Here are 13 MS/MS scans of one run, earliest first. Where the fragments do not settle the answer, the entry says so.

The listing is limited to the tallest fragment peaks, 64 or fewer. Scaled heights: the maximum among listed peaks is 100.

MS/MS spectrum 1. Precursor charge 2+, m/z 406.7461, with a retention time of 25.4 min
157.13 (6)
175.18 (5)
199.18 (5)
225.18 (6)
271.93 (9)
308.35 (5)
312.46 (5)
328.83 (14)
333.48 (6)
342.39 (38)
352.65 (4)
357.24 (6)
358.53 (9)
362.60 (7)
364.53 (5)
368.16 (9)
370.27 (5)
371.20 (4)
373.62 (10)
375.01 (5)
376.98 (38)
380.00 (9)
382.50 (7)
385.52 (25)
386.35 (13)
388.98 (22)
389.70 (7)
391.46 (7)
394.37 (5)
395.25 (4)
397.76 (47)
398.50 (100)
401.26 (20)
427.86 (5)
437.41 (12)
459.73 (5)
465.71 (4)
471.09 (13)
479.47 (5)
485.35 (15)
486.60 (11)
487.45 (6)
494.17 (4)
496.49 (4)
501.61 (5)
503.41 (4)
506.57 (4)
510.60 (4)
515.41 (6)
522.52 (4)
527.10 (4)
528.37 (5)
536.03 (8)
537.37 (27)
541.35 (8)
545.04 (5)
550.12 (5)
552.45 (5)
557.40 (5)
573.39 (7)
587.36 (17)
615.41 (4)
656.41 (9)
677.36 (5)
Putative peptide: KAQRGPR
Posterior probability: 50%
Lower-ranked matches: KRAANPR (5%)
Peak identities, assuming the first: 398.50 [p-NH3++], 397.76 [p-H2O++], 342.39 [y6++], 485.35 [y4+], 271.93 [y2+], 541.35 [b5+], 175.18 [y1+]

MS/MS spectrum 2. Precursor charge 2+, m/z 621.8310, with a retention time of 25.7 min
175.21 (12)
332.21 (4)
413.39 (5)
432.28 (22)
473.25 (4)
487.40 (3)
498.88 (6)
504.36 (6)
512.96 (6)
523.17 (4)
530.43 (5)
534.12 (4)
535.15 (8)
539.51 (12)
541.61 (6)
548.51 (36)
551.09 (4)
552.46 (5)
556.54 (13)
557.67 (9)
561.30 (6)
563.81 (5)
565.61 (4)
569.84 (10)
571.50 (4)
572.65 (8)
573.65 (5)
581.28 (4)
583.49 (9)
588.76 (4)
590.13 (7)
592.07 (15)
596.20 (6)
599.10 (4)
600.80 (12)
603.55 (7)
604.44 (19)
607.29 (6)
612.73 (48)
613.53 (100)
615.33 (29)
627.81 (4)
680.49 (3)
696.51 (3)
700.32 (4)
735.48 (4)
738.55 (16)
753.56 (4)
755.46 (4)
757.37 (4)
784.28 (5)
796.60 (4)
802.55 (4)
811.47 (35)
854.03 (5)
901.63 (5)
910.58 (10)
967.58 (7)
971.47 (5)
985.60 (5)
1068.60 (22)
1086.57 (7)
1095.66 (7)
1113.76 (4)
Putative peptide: SSGLSKAAQTHR
Posterior probability: 35%
Peak identities: 612.73 [p-H2O++], 811.47 [y7+], 432.28 [b5+], 1068.60 [y10+ or b11+], 175.21 [y1+ or b2+], 413.39 [y3+], 802.55 [a9+]

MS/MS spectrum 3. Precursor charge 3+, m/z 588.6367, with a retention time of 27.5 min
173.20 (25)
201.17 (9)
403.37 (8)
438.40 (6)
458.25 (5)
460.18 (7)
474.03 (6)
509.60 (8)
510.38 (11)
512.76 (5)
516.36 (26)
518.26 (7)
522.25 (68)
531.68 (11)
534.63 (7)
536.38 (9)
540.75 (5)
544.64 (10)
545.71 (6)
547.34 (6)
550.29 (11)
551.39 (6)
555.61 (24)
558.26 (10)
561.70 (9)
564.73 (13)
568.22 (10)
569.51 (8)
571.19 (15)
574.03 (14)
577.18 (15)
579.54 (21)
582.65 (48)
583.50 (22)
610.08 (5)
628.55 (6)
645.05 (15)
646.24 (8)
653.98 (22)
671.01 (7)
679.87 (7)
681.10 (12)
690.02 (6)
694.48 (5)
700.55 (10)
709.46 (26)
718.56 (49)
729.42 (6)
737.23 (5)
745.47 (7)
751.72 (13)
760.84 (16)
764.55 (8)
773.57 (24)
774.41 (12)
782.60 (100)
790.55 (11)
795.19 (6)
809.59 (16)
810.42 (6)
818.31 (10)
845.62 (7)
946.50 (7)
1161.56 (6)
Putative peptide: unidentified

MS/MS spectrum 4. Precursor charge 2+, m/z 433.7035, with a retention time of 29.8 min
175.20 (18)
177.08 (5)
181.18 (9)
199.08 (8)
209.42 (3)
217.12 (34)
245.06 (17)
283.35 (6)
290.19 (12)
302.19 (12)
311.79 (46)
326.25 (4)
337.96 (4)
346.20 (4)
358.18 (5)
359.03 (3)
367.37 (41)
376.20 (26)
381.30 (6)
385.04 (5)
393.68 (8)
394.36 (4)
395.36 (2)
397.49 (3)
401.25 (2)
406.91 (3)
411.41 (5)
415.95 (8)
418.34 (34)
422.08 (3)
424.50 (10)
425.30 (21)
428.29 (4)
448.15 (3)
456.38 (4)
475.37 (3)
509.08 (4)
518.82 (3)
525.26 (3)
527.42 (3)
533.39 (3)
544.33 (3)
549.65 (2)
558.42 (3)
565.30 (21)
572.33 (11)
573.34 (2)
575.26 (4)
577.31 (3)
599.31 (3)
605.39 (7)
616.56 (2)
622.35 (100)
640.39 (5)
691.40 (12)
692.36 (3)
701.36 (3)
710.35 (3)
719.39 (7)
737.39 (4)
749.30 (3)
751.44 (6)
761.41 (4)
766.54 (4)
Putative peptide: DEGFKDR
Posterior probability: 90%
Calculated mass: 865.3930 Da
Bonds covered: 6 of 6
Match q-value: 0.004
Organism: Pogona vitticeps
Peak identities: 622.35 [y5+], 311.79 [y5++], 367.37 [y6-H2O++], 418.34 [y3+], 217.12 [a2+], 376.20 [y6++], 565.30 [y4+], 175.20 [y1+], 245.06 [b2+], 302.19 [b3+], 290.19 [y2+], 424.50 [p-H2O++], 605.39 [y5-NH3+], 751.44 [y6+], 692.36 [b6+], 577.31 [b5+], 401.25 [y3-NH3+]

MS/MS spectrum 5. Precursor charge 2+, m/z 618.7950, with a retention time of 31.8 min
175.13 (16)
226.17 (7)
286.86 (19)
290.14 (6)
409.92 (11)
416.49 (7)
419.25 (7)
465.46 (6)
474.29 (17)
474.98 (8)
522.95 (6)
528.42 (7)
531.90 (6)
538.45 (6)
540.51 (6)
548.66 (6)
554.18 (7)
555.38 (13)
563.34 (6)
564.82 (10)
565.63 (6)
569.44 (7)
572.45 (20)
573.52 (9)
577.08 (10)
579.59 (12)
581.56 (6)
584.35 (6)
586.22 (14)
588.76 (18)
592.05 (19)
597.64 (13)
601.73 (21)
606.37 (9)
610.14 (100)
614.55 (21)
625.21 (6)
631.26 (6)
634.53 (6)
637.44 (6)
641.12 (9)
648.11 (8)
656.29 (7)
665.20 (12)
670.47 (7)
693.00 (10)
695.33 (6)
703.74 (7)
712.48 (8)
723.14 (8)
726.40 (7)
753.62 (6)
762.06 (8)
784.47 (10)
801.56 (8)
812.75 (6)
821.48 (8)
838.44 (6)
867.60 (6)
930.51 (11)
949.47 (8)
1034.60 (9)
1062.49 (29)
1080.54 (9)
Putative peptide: C(cam)EEMDRKLR
Posterior probability: 90%
Calculated mass: 1235.5751 Da
Bonds covered: 6 of 8
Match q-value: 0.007
Organism: Pogona vitticeps
Peak identities: 610.14 [p-H2O++], 1062.49 [b8+], 572.45 [y4+], 286.86 [y4++], 474.29 [y7++], 175.13 [y1+], 555.38 [y4-NH3+], 665.20 [b5+], 409.92 [y6++], 930.51 [y7-NH3+], 573.52 [y4+ isotope], 821.48 [b6+], 949.47 [b7+], 801.56 [y6-NH3+], 416.49 [y3+], 670.47 [y5-NH3+], 419.25 [b3+], 290.14 [b2+]

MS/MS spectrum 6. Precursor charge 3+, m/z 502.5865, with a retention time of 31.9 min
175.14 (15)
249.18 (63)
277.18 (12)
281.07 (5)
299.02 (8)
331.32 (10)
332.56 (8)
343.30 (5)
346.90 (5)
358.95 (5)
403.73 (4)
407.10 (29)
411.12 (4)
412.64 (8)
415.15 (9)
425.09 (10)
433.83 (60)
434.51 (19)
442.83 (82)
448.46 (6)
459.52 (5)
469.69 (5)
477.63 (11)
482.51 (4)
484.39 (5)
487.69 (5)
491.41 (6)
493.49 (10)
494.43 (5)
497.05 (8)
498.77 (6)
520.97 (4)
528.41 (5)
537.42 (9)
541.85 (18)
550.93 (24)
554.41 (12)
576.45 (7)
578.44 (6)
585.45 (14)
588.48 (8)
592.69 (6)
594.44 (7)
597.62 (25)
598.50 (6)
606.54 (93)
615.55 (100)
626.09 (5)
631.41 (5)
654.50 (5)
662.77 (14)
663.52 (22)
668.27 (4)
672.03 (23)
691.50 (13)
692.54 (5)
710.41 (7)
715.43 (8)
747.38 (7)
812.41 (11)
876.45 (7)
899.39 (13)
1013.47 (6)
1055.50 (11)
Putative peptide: YIETDPANRDRR
Posterior probability: 90%
Calculated mass: 1504.7383 Da
Bonds covered: 6 of 11
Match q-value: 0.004
Peak identities: 615.55 [y10++], 606.54 [y10-H2O++], 442.83 [y7++], 249.18 [a2+], 433.83 [y7-H2O++], 550.93 [y9++], 672.03 [y11++], 541.85 [y9-H2O++], 175.14 [y1+], 585.45 [y4-NH3+], 277.18 [b2+], 331.32 [y2+], 588.48 [b10++]

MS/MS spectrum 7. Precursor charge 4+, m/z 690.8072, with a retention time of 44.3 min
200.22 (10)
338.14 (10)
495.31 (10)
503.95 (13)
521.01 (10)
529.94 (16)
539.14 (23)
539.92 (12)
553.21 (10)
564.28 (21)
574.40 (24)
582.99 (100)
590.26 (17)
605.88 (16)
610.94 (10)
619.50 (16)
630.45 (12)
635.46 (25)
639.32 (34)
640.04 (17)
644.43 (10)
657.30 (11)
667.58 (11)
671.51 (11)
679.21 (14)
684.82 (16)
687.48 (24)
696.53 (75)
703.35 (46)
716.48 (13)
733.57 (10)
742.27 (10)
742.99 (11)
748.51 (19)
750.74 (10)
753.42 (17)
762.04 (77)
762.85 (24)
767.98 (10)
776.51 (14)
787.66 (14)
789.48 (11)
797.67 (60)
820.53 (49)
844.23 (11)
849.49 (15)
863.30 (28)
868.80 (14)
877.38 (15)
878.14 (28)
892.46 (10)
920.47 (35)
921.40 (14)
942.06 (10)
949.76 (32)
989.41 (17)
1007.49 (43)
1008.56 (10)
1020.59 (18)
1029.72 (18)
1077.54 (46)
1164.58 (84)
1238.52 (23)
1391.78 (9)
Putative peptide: no peptide assigned

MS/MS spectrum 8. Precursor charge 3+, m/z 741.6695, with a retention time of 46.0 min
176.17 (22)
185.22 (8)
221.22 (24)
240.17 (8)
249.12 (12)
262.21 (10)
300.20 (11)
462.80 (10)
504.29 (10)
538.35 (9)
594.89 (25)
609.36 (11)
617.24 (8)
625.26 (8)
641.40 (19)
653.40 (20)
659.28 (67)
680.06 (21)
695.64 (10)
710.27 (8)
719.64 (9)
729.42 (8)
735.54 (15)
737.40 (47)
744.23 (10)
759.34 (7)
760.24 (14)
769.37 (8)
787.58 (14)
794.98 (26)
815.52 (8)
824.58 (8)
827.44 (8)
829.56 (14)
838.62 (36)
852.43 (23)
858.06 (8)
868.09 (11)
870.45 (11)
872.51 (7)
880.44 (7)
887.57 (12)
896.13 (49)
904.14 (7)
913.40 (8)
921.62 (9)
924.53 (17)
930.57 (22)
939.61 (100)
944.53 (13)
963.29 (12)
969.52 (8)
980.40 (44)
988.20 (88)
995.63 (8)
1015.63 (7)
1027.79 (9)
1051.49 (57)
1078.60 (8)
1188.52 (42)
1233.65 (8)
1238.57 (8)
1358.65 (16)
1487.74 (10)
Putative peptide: none found

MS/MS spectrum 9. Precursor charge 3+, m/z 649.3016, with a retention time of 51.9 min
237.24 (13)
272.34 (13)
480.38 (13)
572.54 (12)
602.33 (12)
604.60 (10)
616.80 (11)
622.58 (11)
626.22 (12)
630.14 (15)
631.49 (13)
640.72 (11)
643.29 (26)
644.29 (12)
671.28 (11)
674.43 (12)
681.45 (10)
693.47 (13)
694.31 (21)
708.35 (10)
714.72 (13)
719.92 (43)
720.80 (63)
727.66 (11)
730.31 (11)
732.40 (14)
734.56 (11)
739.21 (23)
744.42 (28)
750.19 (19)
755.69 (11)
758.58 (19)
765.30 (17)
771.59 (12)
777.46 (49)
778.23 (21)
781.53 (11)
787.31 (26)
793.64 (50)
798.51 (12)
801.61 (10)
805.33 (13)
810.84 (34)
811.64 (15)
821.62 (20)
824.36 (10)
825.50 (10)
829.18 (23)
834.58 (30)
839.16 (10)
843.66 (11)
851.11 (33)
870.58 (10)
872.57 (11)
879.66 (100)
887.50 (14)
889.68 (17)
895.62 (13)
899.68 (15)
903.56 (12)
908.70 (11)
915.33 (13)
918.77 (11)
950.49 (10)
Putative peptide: STGDFPYIYEERSEPR
Posterior probability: 95%
Calculated mass: 1944.8854 Da
Bonds covered: 6 of 15
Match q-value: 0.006
Organism: Pogona vitticeps
Peak identities: 879.66 [y14++], 720.80 [b12-H2O++], 793.64 [y12++], 719.92 [y11++], 851.11 [y13++], 272.34 [y2+], 671.28 [y10++]

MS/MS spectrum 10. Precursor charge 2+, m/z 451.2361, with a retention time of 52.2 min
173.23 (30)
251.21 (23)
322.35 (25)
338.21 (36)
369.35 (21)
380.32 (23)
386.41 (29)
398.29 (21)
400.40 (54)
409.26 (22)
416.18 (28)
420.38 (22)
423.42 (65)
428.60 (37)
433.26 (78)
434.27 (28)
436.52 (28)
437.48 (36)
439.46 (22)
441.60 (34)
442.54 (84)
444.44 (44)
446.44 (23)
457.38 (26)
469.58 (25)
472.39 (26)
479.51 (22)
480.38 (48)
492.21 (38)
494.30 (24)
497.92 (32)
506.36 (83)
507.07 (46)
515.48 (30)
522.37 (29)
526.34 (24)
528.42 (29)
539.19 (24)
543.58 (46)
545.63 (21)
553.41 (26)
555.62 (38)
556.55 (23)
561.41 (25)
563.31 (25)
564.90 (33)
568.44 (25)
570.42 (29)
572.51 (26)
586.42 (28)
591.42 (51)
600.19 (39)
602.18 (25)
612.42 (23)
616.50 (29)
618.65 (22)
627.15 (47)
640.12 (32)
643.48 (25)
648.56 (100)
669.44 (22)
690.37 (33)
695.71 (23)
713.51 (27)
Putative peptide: none found

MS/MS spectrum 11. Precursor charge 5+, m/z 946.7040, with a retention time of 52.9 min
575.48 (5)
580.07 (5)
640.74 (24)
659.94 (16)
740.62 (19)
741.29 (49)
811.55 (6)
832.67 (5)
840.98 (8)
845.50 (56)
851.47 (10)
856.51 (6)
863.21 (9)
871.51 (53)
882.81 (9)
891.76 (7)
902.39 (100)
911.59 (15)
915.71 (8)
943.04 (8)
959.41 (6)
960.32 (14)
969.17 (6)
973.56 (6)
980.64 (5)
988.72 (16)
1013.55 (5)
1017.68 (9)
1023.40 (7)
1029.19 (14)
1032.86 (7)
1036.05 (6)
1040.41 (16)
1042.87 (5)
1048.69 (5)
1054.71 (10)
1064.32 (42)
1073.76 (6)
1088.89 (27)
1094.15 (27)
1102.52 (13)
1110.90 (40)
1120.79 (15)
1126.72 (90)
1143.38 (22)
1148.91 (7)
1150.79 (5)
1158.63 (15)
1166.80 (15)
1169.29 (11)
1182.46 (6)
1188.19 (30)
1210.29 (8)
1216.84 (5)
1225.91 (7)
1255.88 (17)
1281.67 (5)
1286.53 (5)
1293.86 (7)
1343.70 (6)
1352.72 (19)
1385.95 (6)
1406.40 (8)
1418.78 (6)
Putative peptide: none found

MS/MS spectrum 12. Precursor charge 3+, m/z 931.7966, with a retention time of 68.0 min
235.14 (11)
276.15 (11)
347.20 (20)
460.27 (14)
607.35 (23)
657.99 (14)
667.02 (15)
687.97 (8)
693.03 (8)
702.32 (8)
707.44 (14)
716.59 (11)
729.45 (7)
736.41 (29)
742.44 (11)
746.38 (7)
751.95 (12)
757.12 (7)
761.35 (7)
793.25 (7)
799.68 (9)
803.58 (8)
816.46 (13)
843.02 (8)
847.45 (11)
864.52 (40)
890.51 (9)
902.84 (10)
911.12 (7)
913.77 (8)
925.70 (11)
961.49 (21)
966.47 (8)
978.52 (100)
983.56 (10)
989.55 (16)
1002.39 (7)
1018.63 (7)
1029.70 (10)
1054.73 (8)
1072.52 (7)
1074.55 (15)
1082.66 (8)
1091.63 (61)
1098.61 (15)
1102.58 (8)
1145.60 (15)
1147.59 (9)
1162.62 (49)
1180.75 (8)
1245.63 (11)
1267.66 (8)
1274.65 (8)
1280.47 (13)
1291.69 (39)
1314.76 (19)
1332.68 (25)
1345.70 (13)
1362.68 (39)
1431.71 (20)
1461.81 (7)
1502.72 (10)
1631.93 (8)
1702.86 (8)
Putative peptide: unknown

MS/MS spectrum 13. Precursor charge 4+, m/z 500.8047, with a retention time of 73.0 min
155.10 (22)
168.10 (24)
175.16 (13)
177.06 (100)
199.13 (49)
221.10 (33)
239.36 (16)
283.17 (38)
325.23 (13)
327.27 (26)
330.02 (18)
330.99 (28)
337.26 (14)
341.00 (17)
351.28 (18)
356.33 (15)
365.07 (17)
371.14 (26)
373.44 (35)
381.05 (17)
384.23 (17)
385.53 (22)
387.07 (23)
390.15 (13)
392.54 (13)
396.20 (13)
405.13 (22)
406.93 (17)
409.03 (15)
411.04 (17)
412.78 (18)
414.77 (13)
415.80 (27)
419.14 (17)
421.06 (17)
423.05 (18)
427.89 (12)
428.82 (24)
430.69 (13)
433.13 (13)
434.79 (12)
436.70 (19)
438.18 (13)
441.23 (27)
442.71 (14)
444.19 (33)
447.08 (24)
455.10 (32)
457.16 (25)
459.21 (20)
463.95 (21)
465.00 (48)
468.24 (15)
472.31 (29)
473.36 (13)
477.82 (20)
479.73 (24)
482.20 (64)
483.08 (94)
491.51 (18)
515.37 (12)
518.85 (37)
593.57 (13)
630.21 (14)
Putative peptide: no reliable match

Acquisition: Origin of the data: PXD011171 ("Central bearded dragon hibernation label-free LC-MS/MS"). Sample organism: Pogona vitticeps. The study profiles transcriptome and proteome changes across the hibernation season in a reptile, the central bearded dragon. Brain, heart and skeletal muscle were taken from three male animals per time point; proteomics compared late hibernation with 2 months post-arousal using label-free quantification. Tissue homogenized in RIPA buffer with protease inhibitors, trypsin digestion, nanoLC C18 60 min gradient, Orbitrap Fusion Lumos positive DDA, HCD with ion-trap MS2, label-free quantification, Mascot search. The proteins had been digested by trypsin. Instrument of acquisition: Orbitrap Fusion Lumos. Expect fragment mass errors of up to 0.5 m/z.